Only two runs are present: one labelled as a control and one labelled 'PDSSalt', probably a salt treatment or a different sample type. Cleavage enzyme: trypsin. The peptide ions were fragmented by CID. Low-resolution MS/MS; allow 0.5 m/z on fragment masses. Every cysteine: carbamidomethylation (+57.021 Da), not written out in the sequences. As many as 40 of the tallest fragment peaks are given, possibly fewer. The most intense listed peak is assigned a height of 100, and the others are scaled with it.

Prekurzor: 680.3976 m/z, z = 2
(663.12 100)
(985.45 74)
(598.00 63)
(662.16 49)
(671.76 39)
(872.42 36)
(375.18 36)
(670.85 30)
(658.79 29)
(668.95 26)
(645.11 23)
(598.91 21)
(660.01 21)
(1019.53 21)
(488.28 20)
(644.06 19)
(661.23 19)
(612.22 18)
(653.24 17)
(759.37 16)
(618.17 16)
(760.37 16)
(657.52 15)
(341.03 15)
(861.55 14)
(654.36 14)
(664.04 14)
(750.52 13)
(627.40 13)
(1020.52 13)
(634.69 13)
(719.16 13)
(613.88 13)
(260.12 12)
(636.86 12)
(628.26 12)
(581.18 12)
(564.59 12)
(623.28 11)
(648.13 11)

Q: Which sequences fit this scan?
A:
* (+42.01)-AGAVSALFLLDIK (0.99)

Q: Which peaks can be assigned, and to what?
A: y(2) at 260.12, y(3) at 375.18, y(4) at 488.28, y(7) at 861.55, y(9) at 1019.53, b(4) at 341.03, b(7) at 612.22, b(8) at 759.37, b(9) at 872.42, b(10) at 985.45, precursor-H2O^2+ at 671.76, y(9) 13C at 1020.52

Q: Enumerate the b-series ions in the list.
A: b4, b7, b8, b9 and b10.

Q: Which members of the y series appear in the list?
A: y2, y3, y4, y7 and y9.